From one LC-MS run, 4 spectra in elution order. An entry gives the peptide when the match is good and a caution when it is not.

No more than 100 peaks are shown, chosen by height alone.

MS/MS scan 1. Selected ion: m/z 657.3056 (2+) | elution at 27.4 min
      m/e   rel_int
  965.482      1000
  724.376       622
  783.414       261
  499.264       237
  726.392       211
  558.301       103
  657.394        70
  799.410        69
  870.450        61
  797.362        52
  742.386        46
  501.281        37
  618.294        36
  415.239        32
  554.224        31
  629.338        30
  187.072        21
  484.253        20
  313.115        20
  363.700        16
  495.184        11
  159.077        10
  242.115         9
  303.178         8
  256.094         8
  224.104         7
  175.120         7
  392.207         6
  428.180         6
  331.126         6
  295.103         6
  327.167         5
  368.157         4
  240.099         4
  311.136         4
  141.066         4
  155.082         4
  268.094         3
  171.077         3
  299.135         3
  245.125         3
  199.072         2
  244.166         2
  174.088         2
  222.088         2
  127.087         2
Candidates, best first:
1) GESGP(ox)SGPAGPTGAR: 75%
2) another sequence or form: 25%
Interpreted peaks:
y1: 175.12
y3: 303.18
y5: 501.28
y6: 558.30
y7: 629.34
y8: 726.39
y8++: 363.70
y9: 783.41
y9++: 392.21
y10: 870.45
b2: 187.07
b4: 331.13
y5-NH3: 484.25
y11-H2O: 965.48
b3-H2O: 256.09
b4-H2O: 313.12
a2: 159.08
internal GP-CO: 127.09
internal GP: 155.08
internal GP(ox): 171.08
internal SGP-H2O: 224.10
internal SGP: 242.12
internal AGPT: 327.17

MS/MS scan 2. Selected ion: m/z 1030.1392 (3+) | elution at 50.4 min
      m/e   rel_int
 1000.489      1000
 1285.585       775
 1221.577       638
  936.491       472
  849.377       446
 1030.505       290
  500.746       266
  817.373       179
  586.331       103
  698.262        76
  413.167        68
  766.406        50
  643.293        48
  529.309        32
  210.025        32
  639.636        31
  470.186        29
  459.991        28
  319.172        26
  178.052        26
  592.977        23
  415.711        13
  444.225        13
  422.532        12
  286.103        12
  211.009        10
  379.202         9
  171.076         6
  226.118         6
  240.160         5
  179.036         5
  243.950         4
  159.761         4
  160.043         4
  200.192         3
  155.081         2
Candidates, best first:
1) GPQGLQGQQGGAGPTGP(ox)P(ox)GEP(ox)GDP(ox)GPM(ox)GPIGSR: 25%
2) GPQGLQGQQGGAGPTGP(ox)P(ox)GEP(ox)GDP(ox)GP(ox)MGPIGSR: 10%
3) another sequence or form: 65%
Positional isomers that this scan does not fully resolve.
Interpreted peaks under the best match:
y3: 319.17
y5: 529.31
y6: 586.33
y8++: 415.71
y9++: 444.23
y10: 1000.49
y10++: 500.75
y13: 1285.59
y13++: 643.29
y17++: 849.38
b2: 155.08
y10-CH4SO: 936.49
y17-CH4SO++: 817.37
internal GP(ox): 171.08
internal PQ: 226.12
internal P(ox)GD: 286.10
internal P(ox)P(ox)GE: 413.17
internal P(ox)GEP(ox)G: 470.19

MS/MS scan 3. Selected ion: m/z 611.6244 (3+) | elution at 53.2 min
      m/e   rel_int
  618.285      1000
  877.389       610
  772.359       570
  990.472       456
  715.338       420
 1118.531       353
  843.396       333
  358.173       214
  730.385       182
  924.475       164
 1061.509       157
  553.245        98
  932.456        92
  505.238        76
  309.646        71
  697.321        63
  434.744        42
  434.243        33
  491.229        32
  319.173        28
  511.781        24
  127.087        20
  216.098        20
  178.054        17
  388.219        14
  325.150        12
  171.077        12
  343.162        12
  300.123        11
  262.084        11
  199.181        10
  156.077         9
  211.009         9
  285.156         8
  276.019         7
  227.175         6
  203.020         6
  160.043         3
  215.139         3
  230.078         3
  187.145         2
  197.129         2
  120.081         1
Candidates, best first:
1) GPP(ox)GPMGPP(ox)GLAGPP(ox)GESGR: 45%
2) GP(ox)PGPMGPP(ox)GLAGPP(ox)GESGR: 25%
3) another sequence or form: 30%
Positional isomers that this scan does not fully resolve.
Interpreted peaks under the best match:
y3: 319.17
y5: 505.24
y6: 618.29
y6++: 309.65
y7: 715.34
y7++: 358.17
y8: 772.36
y9: 843.40
b4: 325.15
b6: 553.25
b10: 877.39
b11: 990.47
b12: 1061.51
b13: 1118.53
y4-NH3++: 216.10
y7-H2O: 697.32
a2: 127.09
internal P(ox)G: 171.08

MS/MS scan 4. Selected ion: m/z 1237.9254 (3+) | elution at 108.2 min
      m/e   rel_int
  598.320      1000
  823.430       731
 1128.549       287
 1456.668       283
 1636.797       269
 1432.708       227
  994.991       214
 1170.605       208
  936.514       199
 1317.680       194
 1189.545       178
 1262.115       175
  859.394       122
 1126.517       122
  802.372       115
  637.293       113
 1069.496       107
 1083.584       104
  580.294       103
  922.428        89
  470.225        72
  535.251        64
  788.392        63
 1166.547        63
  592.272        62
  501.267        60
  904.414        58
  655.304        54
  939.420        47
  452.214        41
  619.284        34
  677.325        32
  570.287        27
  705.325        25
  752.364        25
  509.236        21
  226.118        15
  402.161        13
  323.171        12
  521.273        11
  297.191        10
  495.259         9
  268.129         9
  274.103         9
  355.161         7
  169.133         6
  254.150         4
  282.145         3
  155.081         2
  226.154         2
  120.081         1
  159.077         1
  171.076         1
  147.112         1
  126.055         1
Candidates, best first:
1) TGDAGPVGPP(ox)GPP(ox)GP(ox)PGP(ox)PGPPSAGFDFSFLPQPPQEK: 10%
2) TGDAGPVGPP(ox)GP(ox)PGPP(ox)GP(ox)PGPPSAGFDFSFLPQPPQEK: 10%
3) TGDAGPVGPP(ox)GP(ox)PGP(ox)PGPP(ox)GPPSAGFDFSFLPQPPQEK: 10%
4) another sequence or form: 70%
Positional isomers that this scan does not fully resolve.
Interpreted peaks under the best match:
y1: 147.11
y4: 501.27
y5: 598.32
y7: 823.43
y8: 936.51
y9: 1083.58
y10: 1170.61
y11: 1317.68
y12: 1432.71
y14: 1636.80
y18++: 994.99
y21++: 1128.55
y24++: 1262.12
b2: 159.08
b3: 274.10
b5: 402.16
b8: 655.30
b9: 752.36
b11: 922.43
b14: 1189.55
b17: 1456.67
b8-H2O: 637.29
b11-H2O: 904.41
internal GP: 155.08
internal P(ox)G: 171.08
internal PQ: 226.12
internal GPV: 254.15
internal GPP(ox): 268.13
internal PPS: 282.15
internal PQP: 323.17
internal PQE: 355.16
internal PPQE: 452.21
internal FSFL: 495.26
internal PVGPP(ox)G: 521.27
internal PP(ox)GPP(ox)G: 535.25
internal PQPPQE: 677.33
imm(F): 120.08

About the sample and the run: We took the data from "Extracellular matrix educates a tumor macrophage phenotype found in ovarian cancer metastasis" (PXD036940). Sample origin: Homo sapiens. Recorded for this sample: clinical group: ovarian cancer metastasis; extract: ECM enrichment, urea solubilization, trypsin digest. Proteins were proteolysed with trypsin. The experiment used Q Exactive as its mass spectrometer.